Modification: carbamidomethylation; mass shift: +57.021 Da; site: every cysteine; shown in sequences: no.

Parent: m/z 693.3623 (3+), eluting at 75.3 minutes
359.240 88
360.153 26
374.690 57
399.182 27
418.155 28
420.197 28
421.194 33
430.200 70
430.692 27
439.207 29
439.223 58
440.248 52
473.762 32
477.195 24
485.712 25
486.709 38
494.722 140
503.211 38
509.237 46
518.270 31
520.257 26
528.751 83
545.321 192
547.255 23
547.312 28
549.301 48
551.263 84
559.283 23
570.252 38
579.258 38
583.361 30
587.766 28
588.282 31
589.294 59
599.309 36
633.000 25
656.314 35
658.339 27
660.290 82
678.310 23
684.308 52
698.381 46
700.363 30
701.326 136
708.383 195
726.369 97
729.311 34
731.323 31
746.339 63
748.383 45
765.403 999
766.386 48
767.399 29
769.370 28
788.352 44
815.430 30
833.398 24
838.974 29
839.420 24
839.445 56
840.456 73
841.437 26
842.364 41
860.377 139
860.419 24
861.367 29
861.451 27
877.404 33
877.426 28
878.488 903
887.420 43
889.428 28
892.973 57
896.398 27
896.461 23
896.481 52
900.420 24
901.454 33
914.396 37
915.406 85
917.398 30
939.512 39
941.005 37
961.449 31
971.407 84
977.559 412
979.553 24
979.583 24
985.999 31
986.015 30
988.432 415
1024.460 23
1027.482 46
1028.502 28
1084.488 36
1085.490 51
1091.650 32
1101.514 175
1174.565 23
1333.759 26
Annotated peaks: y3 359.240; y4 545.321; y5 708.383; y6 765.403; y7 878.488; y8 977.559; b5 503.211; b7 746.339; b8 860.377; b8^2 430.692; b9 988.432; b9^2 494.722; b10 1101.514; b10^2 551.263; b15^2 860.419; y6-NH3 748.383; y6-NH3^2 374.690; b7-NH3 729.311; b8-H2O 842.364; b9-NH3 971.407; b9-H2O^2 485.712; b10-NH3 1084.488; b16-NH3^2 887.420; internal SNTD 418.155; internal LGYW 520.257
What it could be:
  [+42.0106]-SASNTDKNQLVLGYWAIR (0.99)
Modified residues: acetylation on the N-terminus; Formula: C92H144N26O29; Monoisotopic mass: 2077.0593 Da; Precursor mass error: +2.8 ppm; Cleavages seen: 10 of 17; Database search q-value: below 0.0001; Measured neutral mass: 2077.065 Da; Residues the ladder does not order: S1-T5, D6-K7, A16-R18

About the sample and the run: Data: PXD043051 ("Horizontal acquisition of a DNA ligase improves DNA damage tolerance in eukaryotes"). The analysed material came from Adineta vaga. The sample: material: whole animal soluble protein extract. Proteins were subjected to digestion with trypsin. Spectra were acquired on timsTOF Pro.